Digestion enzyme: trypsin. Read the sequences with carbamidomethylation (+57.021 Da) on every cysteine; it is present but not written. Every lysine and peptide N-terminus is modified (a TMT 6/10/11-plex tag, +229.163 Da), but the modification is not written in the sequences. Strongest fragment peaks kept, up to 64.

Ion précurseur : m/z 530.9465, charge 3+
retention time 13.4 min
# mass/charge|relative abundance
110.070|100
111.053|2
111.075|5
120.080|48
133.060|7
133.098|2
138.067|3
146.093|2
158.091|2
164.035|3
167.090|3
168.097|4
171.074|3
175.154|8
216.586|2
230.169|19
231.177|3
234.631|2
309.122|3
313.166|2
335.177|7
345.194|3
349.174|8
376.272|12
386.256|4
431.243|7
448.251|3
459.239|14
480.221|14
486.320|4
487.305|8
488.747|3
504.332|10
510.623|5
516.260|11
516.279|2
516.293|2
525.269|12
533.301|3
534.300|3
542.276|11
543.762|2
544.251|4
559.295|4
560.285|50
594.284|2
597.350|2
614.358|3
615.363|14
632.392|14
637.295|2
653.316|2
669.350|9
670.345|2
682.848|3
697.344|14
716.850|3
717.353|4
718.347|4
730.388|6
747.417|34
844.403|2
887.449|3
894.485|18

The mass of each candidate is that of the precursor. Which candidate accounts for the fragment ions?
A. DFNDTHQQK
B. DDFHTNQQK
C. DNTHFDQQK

The answer is DNTHFDQQK, option C. b and y ions matched to peaks: 6 for A, 6 for B and 14 for C.

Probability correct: 0.99
Ion assignments:
| m/z | ion |
|---|---|
| 110.07 | imm(H) |
| 111.08 | imm(H) iso1 |
| 120.08 | imm(F) |
| 230.17 | whole tag |
| 345.19 | b1 |
| 349.17 | b4^2 |
| 376.27 | y1 |
| 431.24 | a2 |
| 459.24 | b2 |
| 480.22 | b6^2 |
| 486.32 | y2-18 |
| 487.31 | y2-17 |
| 504.33 | y2 |
| 516.28 | y6^2 |
| 525.27 | parent-17^3 |
| 542.28 | b3-18 |
| 544.25 | b7^2 |
| 560.29 | b3 |
| 615.36 | y3-17 |
| 632.39 | y3 |
| 669.35 | a4 |
| 697.34 | b4 |
| 730.39 | y4-17 |
| 747.42 | y4 |
| 844.40 | b5 |
| 894.49 | y5 |